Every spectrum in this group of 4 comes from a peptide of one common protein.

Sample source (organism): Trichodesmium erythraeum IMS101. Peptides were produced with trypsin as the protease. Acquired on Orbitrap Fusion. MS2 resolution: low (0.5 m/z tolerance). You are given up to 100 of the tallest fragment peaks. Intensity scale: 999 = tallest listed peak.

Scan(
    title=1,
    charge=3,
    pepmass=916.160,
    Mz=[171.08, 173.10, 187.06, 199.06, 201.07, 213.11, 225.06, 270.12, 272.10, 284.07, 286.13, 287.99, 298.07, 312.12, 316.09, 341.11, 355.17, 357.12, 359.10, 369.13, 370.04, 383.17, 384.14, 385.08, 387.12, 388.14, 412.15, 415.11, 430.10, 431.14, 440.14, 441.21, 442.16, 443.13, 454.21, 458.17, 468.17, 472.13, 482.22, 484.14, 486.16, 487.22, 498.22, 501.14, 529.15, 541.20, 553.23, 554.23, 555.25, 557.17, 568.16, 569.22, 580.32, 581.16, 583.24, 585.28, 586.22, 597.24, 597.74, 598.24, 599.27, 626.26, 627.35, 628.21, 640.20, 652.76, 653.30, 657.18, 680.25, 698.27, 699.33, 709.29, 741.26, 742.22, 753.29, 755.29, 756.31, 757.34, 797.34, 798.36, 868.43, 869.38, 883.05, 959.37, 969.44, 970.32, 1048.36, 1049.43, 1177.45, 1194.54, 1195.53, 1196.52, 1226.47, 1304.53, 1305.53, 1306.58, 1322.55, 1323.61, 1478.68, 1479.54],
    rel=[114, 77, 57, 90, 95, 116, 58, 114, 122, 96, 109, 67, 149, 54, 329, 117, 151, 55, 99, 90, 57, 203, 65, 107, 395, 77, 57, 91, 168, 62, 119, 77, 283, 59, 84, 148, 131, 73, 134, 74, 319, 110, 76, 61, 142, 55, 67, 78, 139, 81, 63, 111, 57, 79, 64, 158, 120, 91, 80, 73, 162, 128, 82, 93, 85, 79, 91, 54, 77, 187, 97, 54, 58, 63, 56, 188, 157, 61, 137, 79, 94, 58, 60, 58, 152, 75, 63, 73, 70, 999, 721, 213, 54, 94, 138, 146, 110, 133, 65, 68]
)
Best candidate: VTDVAVLVVAADDGVQPQTIEAISHAK
Probability correct: 98%
Peak assignments: 1194.54 is y11, 1195.53 is y11 13C, 387.12 is a4, 316.09 is b3, 486.16 is b5, 442.16 is y4, 755.29 is y7, 698.27 is b7, 585.28 is b6, 969.44 is y9, 355.17 is y3, 298.07 is b3-H2O, 458.17 is a5, 555.25 is y5, 797.34 is b8 or y15++, 468.17 is b5-H2O, 626.26 is y6, 1322.55 is y12, 487.22 is b5 13C, 699.33 is b7 13C, 201.07 is b2, 868.43 is y8, 1304.53 is y12-H2O, 415.11 is b4, 597.74 is y11++, 173.10 is a2, 680.25 is b7-H2O, 970.32 is y9 13C, 1479.54 is y14 13C, 287.99 is a3, 1478.68 is y14, 443.13 is y4 13C, 869.38 is y8 13C

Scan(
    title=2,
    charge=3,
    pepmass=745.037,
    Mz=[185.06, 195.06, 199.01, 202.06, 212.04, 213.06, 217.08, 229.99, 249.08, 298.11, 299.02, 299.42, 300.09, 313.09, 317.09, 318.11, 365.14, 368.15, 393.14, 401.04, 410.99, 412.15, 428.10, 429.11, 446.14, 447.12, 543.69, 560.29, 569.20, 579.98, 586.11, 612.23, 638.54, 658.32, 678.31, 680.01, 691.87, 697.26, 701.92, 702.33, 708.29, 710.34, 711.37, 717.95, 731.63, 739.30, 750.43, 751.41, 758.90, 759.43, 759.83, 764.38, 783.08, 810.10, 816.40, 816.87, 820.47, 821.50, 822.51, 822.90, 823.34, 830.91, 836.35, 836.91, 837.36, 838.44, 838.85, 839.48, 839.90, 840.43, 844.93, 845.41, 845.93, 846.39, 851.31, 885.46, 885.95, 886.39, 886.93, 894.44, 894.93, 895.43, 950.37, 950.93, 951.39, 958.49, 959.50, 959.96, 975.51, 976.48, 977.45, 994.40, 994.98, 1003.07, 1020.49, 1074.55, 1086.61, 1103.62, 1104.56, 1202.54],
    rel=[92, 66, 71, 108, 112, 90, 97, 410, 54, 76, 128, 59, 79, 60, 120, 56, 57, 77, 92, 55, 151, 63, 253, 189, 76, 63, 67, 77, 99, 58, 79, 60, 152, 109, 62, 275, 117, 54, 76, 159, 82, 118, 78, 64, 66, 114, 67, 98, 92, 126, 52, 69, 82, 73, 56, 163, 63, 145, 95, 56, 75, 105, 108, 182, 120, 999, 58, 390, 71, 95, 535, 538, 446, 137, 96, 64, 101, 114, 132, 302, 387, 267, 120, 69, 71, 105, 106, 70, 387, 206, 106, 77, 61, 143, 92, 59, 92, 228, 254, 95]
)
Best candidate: DNSEVGDNSLVQHPNRPLNK
Probability correct: 99%
Peak assignments: 838.44 is y7, 845.41 is y15++, 229.99 is b2, 894.93 is y16++, 975.51 is y8, 428.10 is b4-H2O, 1103.62 is y9, 976.48 is y8 13C, 816.87 is y14++, 702.33 is y12++, 821.50 is y7-NH3, 299.02 is b3-H2O, 317.09 is b3, 739.30 is parent-H2O+++, 212.04 is b2-H2O, 658.32 is y11++ or b18+++, 202.06 is a2, 958.49 is y8-NH3, 822.51 is y7-NH3 13C, 1202.54 is y10, 758.90 is y13++, 1086.61 is y9-NH3, 446.14 is b4, 820.47 is y7-H2O

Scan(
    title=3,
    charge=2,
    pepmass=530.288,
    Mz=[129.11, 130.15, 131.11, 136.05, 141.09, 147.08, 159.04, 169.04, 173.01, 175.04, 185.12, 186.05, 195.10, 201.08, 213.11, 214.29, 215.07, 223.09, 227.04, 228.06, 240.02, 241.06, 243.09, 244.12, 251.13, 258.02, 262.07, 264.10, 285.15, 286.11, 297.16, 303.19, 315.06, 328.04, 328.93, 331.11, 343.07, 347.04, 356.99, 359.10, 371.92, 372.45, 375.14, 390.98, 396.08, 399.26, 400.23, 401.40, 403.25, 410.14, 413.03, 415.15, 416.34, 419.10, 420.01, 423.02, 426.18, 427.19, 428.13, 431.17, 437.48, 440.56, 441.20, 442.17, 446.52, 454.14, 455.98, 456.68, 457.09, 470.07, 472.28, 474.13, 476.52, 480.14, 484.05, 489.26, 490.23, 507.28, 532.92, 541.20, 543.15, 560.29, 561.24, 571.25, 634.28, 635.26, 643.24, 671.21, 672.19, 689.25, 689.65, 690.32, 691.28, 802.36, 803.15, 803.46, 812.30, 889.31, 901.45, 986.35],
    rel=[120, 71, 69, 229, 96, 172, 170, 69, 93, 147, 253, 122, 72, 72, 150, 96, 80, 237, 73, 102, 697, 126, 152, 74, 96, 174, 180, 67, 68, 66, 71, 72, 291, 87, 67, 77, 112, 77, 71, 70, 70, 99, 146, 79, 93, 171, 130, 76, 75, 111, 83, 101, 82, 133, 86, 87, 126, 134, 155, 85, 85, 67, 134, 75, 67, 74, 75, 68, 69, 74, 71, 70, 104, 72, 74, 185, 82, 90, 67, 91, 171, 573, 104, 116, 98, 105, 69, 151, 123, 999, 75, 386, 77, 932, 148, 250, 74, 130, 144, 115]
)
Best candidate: GTVIEANLDK
Probability correct: 99%
Peak assignments: 689.25 is y6, 802.36 is y7, 240.02 is b3-H2O, 560.29 is y5, 489.26 is y4, 262.07 is y2, 258.02 is b3, 147.08 is y1, 159.04 is b2, 375.14 is y3, 901.45 is y8, 571.25 is b6, 561.24 is y5 13C, 141.09 is b2-H2O, 490.23 is y4 13C

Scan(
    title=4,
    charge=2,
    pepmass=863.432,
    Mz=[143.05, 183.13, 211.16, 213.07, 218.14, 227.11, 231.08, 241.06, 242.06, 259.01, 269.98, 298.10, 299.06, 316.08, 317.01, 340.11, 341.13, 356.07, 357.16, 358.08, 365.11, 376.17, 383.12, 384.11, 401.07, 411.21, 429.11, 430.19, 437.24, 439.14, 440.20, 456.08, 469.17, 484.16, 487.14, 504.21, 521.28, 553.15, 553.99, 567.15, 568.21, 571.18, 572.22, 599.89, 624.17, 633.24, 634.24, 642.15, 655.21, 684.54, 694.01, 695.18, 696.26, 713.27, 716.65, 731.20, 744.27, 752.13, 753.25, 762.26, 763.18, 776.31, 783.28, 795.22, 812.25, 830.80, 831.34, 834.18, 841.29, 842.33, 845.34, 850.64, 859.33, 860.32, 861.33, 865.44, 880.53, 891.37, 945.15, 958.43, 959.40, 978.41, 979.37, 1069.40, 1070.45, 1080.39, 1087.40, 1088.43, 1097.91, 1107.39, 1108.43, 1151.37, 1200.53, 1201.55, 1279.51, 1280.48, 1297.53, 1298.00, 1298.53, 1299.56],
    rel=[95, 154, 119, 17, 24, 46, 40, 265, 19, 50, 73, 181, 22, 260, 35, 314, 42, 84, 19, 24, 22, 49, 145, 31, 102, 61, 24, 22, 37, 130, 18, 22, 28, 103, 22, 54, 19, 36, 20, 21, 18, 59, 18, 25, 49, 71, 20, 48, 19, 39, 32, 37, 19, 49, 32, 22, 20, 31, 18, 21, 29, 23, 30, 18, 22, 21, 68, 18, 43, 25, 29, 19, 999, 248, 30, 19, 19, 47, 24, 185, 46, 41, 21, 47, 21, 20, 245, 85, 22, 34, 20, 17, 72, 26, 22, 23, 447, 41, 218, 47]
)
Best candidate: EEGIPIEVPEEQSAAK
Probability correct: 99%
Peak assignments: 859.33 is y8, 1297.53 is y12, 241.06 is b2-H2O, 316.08 is b3, 860.32 is y8 13C, 1087.40 is y10, 958.43 is y9, 298.10 is b3-H2O, 401.07 is a4, 1088.43 is y10 13C, 1200.53 is y11, 633.24 is y6, 411.21 is b4-H2O, 504.21 is y5, 259.01 is b2, 376.17 is y4, 1069.40 is y10-H2O, 959.40 is y9 13C, 841.29 is y8-H2O, 231.08 is a2, 1201.55 is y11 13C, 218.14 is y2, 429.11 is b4, 358.08 is y4-H2O, 487.14 is y5-NH3, 1279.51 is y12-H2O, 762.26 is y7, 634.24 is y6 13C

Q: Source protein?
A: Translation initiation factor IF-2 (infB, Q10XM3).

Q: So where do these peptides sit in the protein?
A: DNSEVGDNSLVQHPNRPLNK (145-164), EEGIPIEVPEEQSAAK (525-540), VTDVAVLVVAADDGVQPQTIEAISHAK (632-658), GTVIEANLDK (738-747).

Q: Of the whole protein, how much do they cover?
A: Sequence coverage is 7% (73 of 1059 residues).